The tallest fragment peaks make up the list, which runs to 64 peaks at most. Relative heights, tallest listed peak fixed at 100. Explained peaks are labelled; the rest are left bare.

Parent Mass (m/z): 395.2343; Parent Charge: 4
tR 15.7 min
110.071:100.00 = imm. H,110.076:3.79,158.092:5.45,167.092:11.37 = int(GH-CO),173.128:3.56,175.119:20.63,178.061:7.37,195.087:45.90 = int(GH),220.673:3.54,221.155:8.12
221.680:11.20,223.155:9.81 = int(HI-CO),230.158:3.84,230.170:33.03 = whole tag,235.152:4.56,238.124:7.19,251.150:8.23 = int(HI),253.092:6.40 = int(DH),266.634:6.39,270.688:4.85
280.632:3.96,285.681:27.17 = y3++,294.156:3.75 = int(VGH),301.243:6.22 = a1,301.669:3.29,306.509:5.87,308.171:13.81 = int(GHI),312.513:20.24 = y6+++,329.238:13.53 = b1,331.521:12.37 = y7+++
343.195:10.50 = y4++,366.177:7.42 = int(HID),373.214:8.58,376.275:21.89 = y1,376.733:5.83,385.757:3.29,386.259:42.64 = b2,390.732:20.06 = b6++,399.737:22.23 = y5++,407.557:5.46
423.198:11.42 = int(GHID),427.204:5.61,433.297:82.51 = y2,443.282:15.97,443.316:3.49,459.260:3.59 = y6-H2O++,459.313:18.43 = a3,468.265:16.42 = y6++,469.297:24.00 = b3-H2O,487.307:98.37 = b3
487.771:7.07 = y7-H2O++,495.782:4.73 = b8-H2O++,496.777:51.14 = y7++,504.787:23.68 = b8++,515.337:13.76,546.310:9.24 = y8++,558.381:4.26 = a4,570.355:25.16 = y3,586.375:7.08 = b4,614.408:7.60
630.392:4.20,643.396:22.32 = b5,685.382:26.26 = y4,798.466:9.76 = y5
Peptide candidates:
  [TMT6plex]-VGTVGHIDHGK[TMT6plex] | secure, 99%
Mods: a TMT 6/10/11-plex tag on the N-terminus and a TMT 6/10/11-plex tag on K11 | Calculated monoisotopic mass: 1576.9091 Da | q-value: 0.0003 | Source protein: Elongation factor Tu (tuf, A0ABX6NCX7) | Organism: Oceanidesulfovibrio marinus | Measured neutral mass: 1576.908 Da | Order not fixed by the main ion series: none

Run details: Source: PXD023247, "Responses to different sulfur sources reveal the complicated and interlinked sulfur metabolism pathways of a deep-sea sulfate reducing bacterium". Organism of origin: Oceanidesulfovibrio marinus. Conditions of this sample: run type: fraction series; strain: CS1; material: cells. The protease used was trypsin. Instrument used: Q Exactive Plus. Fragmentation used: HCD.